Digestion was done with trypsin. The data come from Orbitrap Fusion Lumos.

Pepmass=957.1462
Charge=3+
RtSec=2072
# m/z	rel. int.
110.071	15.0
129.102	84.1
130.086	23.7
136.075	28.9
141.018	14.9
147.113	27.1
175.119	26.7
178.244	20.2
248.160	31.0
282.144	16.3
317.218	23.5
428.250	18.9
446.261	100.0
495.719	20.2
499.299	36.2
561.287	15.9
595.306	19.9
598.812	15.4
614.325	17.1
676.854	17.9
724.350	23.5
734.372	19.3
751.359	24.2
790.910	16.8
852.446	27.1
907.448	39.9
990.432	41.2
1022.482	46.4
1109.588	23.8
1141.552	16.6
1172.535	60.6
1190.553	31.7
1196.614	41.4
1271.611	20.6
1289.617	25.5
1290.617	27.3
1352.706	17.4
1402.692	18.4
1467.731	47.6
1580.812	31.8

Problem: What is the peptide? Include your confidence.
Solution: KVTSANC[+57.0215]NDLSVIN[+0.9840]GVSGTVKYDPTTK
Posterior probability: 99%

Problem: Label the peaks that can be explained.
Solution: 446.261 [y4], 129.102 [y1-18], 1172.535 [b11-18], 1467.731 [y14], 1196.614 [y11], 990.432 [b9], 1580.812 [y15], 1190.553 [b11], 248.160 [y2], 136.075 [Y immonium], 1290.617 [b12 isotope], 852.446 [y7], 147.113 [y1], 1289.617 [b12], 1109.588 [y10], 130.086 [y1-17], 724.350 [y6], 1271.611 [b12-18], 495.719 [b9(2+)], 734.372 [y14(2+)], 428.250 [y4-18], 1402.692 [b13], 676.854 [y13(2+)], 1352.706 [y13], 790.910 [y15(2+)], 561.287 [y5], 598.812 [y11(2+)]

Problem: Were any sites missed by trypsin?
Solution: Yes, 2; the enzyme did not cut after K1 and K21.